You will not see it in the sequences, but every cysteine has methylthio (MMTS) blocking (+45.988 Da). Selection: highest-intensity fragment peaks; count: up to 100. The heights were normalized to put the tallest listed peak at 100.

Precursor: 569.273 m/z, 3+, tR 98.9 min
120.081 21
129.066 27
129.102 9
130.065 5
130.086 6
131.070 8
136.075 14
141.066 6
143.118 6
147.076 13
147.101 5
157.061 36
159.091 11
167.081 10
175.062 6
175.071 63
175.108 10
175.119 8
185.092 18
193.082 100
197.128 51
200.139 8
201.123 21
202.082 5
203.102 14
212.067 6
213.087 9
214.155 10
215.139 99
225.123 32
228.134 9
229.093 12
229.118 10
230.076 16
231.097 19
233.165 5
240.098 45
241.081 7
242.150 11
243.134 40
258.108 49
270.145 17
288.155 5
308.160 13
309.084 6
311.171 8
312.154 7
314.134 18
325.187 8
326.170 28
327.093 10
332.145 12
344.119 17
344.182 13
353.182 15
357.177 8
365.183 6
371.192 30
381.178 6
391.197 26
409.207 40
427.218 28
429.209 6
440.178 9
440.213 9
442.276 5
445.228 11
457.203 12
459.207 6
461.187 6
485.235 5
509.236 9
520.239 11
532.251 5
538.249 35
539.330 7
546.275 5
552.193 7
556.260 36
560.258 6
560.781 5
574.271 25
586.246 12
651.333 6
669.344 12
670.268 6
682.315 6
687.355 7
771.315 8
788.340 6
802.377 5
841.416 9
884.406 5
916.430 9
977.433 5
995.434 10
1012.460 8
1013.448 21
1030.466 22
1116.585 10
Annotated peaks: {"193.082": "y2", "243.134": "b2", "344.182": "b3", "445.228": "b4", "574.271": "b5", "687.355": "b6", "802.377": "b7", "916.430": "b8", "1030.466": "b9", "175.071": "y2-18", "288.155": "y3-18", "225.123": "b2-18", "326.170": "b3-18", "427.218": "b4-18", "556.260": "b5-18", "669.344": "b6-18", "1012.460": "b9-18", "1013.448": "b9-17", "215.139": "a2", "546.275": "a5", "314.134": "int. TTE-18", "332.145": "int. TTE", "344.119": "int. DNN", "353.182": "int. IEQ-18", "357.177": "int. NIE", "371.192": "int. IEQ", "457.203": "int. IDNN", "459.207": "int. TEID", "485.235": "int. NIEQ"}
Matches:
#1 ELTTEIDNNIEQISS: 99%
Calculated monoisotopic mass: 1704.8054 Da | Intensity explained: 44% | Bond coverage: 9 of 14 | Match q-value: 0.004 | Source protein: Keratin, type I cytoskeletal 10 (KRT10, P13645) | Protein positions: 346-360 | Neutral mass: 1704.797 Da | Order taken from the database: E1-L2, I10-I13

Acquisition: The biological material was derived from Marchantia polymorpha. The peptides result from digestion with trypsin. The measurements used Orbitrap Exploris 480 as the mass spectrometer and HCD for fragmentation.